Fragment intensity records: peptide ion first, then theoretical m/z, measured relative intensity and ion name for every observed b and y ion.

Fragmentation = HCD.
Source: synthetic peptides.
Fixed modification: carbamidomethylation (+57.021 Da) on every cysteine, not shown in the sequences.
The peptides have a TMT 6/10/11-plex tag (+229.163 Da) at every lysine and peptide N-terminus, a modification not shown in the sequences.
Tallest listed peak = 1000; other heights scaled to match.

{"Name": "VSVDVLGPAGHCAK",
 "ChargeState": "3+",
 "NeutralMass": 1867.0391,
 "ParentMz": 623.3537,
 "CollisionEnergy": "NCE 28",
 "mz": [607.344, 485.261, 513.771, 630.366, 631.359, 372.705, 447.313, 729.434, 899.540, 401.216, 619.847, 842.518, 376.276, 801.424, 744.402, 570.313, 329.239, 1124.651, 711.374, 1026.535, 1067.630, 872.461, 770.411, 969.514, 416.271, 515.339, 746.893, 436.734, 304.175, 677.361, 726.895],
 "intensity": [1000, 680, 660, 640, 620, 600, 540, 460, 390, 380, 340, 330, 260, 230, 180, 160, 150, 140, 130, 90, 90, 80, 70, 70, 50, 40, 40, 30, 20, 20, 20],
 "assignment": ["y3", "y7^2", "y8^2", "b4", "b11^2", "y4^2", "y2", "b5", "b7", "y5^2", "y10^2", "b6", "y1", "y5", "y4", "y9^2", "b1", "b10", "b12^2", "y8", "b9", "y6", "y13^2", "y7", "b2", "b3", "b13^2", "y6^2", "y3^2", "y11^2", "y12^2"]}

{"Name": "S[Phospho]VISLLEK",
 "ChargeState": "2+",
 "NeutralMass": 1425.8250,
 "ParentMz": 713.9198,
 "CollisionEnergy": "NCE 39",
 "mz": [376.276, 818.518, 505.318, 618.402, 397.169, 731.486, 931.603, 1030.671, 609.321],
 "intensity": [1000, 760, 600, 570, 480, 350, 350, 230, 120],
 "assignment": ["y1", "y5", "y2", "y3", "b1", "y4", "y6", "y7", "b3"]}

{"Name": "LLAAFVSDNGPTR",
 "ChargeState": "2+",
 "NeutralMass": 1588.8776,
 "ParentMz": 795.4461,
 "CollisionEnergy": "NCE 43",
 "mz": [343.254, 544.284, 456.338, 527.375, 598.413, 175.119, 745.481, 430.241, 1134.554, 1247.638, 373.219, 1063.517, 844.549, 992.480, 746.343, 1046.608, 659.311, 845.411, 423.209, 931.581, 1415.773, 276.167, 1160.651],
 "intensity": [1000, 820, 500, 400, 390, 290, 210, 180, 100, 100, 90, 70, 60, 50, 40, 40, 30, 30, 20, 20, 20, 10, 10],
 "assignment": ["b1", "y5", "b2", "b3", "b4", "y1", "b5", "y4", "y11", "y12", "y3", "y10", "b6", "y9", "y7", "b8", "y6", "y8", "y8^2", "b7", "b12", "y2", "b9"]}

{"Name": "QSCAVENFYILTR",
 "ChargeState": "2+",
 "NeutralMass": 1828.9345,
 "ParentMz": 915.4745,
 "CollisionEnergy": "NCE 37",
 "mz": [175.119, 358.229, 1472.720, 676.329, 1018.482, 775.397, 904.440, 1165.551, 926.509, 445.261, 1328.614, 605.291, 1225.658, 1055.552, 1385.688, 389.251, 1154.620, 276.167, 812.466, 502.335, 665.398, 1655.830, 1441.698],
 "intensity": [1000, 830, 790, 780, 760, 700, 600, 560, 500, 330, 330, 310, 280, 270, 260, 250, 180, 170, 170, 160, 140, 120, 110],
 "assignment": ["y1", "b1", "y12", "b4", "b7", "b5", "b6", "b8", "y7", "b2", "b9", "b3", "y10", "y8", "y11", "y3", "y9", "y2", "y6", "y4", "y5", "b12", "b10"]}

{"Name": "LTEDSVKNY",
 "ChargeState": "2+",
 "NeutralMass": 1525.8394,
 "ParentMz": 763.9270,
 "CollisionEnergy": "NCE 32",
 "mz": [688.371, 839.482, 1184.600, 673.390, 616.369, 653.382, 954.509, 343.254, 874.472, 775.404, 573.345, 1083.552, 444.302],
 "intensity": [1000, 770, 770, 560, 470, 440, 400, 370, 350, 330, 270, 210, 180],
 "assignment": ["b4", "y5", "y8", "b8^2", "b7^2", "y3", "y6", "b1", "b6", "b5", "b3", "y7", "b2"]}

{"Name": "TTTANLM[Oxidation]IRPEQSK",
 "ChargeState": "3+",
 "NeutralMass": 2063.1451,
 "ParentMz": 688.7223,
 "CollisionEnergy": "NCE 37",
 "mz": [817.462, 718.393, 591.366, 831.477, 331.218, 376.276, 543.827, 604.350, 409.234, 463.308, 432.266, 533.313, 624.353, 720.409, 487.285, 867.474, 978.513, 737.400, 801.430, 617.345, 730.908, 766.427, 1091.597, 844.946],
 "intensity": [1000, 514, 306, 278, 222, 194, 194, 167, 153, 153, 125, 125, 97, 97, 83, 83, 69, 56, 42, 28, 28, 28, 28, 14],
 "assignment": ["y5", "b5", "y3", "b6", "b1", "y1", "y7^2", "b4", "y5^2", "y2", "b2", "b3", "b9^2", "y4", "y6^2", "y13^2", "b7", "b11^2", "b12^2", "y8^2", "y10^2", "y11^2", "b8", "b13^2"]}

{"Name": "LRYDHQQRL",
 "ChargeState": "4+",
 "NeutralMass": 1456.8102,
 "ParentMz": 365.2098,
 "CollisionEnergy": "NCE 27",
 "mz": [389.226, 457.756, 544.320, 416.262, 305.506, 288.203, 348.193, 272.664, 341.193, 250.181, 343.254, 390.879, 480.238, 521.785, 398.707, 442.912, 777.446],
 "intensity": [1000, 300, 250, 220, 180, 60, 50, 40, 40, 30, 20, 20, 20, 20, 10, 10, 10],
 "assignment": ["b4^2", "b5^2", "y4", "y3", "b5^3", "y2", "b6^3", "y4^2", "y5^2", "b2^2", "b1", "b7^3", "y7^2", "b6^2", "y6^2", "b8^3", "b4"]}

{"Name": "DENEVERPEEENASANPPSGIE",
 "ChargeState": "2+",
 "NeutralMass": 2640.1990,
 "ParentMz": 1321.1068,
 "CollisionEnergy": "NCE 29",
 "mz": [599.304, 1021.959, 1247.580, 1070.485, 1191.038, 713.346, 1162.527, 345.197, 502.251, 717.325, 945.436, 964.937, 1101.537, 474.240, 929.419, 816.394, 850.384, 1327.633, 1585.718, 1928.867, 885.903, 1056.496, 1119.011, 1456.675, 1696.777, 1699.761, 1857.830],
 "intensity": [1000, 390, 160, 140, 100, 70, 70, 60, 50, 40, 40, 40, 40, 30, 30, 20, 20, 20, 20, 20, 10, 10, 10, 10, 10, 10, 10],
 "assignment": ["y6", "b16^2", "b21^2", "b17^2", "b20^2", "y7", "b19^2", "b1", "y5", "b4", "b6", "b15^2", "b7", "b2", "b14^2", "b5", "b12^2", "b9", "b11", "b15", "b13^2", "y11", "b18^2", "b10", "y16", "b12", "b14"]}

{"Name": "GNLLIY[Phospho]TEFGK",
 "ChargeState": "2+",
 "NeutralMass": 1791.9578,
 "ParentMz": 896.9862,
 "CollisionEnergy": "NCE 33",
 "mz": [627.403, 514.319, 740.487, 376.276, 401.235, 433.297, 580.366, 1053.486, 1166.570, 1279.654, 810.456, 983.516, 1213.607, 287.192, 709.408, 1360.675, 1392.738, 1084.564, 1417.697],
 "intensity": [1000, 810, 750, 550, 520, 520, 520, 480, 430, 380, 310, 250, 200, 190, 180, 120, 90, 80, 80],
 "assignment": ["b4", "b3", "b5", "y1", "b2", "y2", "y3", "y6", "y7", "y8", "y5", "b6", "b8", "b1", "y4", "b9", "y9", "b7", "b10"]}